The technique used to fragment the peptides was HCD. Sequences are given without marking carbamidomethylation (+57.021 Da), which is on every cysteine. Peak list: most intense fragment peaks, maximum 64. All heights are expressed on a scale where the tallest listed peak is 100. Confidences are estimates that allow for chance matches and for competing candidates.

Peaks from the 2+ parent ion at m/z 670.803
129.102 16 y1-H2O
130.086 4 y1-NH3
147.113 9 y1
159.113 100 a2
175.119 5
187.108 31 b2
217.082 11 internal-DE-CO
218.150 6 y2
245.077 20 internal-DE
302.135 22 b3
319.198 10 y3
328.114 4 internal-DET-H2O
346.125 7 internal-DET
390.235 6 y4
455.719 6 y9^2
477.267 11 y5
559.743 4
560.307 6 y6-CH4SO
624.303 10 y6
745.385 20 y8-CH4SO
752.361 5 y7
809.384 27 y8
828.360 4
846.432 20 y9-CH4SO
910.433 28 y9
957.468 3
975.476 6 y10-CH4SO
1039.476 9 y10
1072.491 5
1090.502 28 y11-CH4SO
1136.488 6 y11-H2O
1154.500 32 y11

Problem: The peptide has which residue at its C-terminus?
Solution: Lysine (K)

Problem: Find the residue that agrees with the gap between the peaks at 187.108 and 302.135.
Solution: The difference is 115.027, which corresponds to aspartate (D), residue mass 115.027.

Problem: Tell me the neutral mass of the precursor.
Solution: 1339.591 Da; that is (m/z − 1.00728) times 2.

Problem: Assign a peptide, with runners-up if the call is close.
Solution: SVDETGQM(+15.99)SATAK (prob. 99%)

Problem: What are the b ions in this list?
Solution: b2 and b3.

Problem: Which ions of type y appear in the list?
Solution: y1, y2, y3, y4, y5, y6, y7, y8, y9, y10 and y11.